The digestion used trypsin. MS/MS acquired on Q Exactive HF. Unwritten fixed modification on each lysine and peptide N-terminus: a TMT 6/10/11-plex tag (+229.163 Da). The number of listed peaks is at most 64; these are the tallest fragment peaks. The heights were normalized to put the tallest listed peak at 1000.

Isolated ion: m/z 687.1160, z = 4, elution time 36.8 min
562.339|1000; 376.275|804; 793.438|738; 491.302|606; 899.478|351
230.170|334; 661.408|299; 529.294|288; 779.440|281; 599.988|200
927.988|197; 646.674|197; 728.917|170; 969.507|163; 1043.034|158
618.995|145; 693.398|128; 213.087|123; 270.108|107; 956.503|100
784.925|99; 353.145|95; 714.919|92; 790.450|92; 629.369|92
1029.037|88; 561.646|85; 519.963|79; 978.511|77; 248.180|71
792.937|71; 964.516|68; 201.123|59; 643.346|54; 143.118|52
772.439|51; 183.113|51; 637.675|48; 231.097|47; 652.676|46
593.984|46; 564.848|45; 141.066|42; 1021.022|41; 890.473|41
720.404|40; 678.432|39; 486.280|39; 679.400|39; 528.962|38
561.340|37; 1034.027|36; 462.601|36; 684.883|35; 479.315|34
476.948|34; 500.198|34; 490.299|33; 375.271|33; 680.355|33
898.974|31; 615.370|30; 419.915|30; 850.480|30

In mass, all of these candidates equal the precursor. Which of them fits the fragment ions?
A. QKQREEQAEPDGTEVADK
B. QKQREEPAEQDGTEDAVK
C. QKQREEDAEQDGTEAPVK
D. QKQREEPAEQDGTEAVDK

Candidate A, QKQREEQAEPDGTEVADK. Count the b and y ions that match: 22 for A, 14 for B, 4 for C and 15 for D.

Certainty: high, 99%
Fragment annotation: 376.28 is y(1); 491.30 is y(2); 562.34 is y(3); 661.41 is y(4); 790.45 is y(5); 564.85 is b(5)++; 629.37 is b(6)++; 419.92 is b(6)+++; 693.40 is b(7)++; 462.60 is b(7)+++; 728.92 is b(8)++; 486.28 is b(8)+++; 793.44 is b(9)++; 529.29 is b(9)+++; 561.65 is b(10)+++; 899.48 is b(11)++; 599.99 is b(11)+++; 927.99 is b(12)++; 619.00 is b(12)+++; 978.51 is b(13)++; 652.68 is b(13)+++; 1043.03 is b(14)++; 772.44 is y(5)-H2O; 684.88 is b(7)-NH3++; 720.40 is b(8)-NH3++; 784.93 is b(9)-NH3++; 890.47 is b(11)-H2O++; 969.51 is b(13)-H2O++; 1034.03 is b(14)-H2O++; 213.09 is internal PD; 231.10 is internal TE; 270.11 is internal PDG; 500.20 is internal PDGTE; 230.17 is intact tag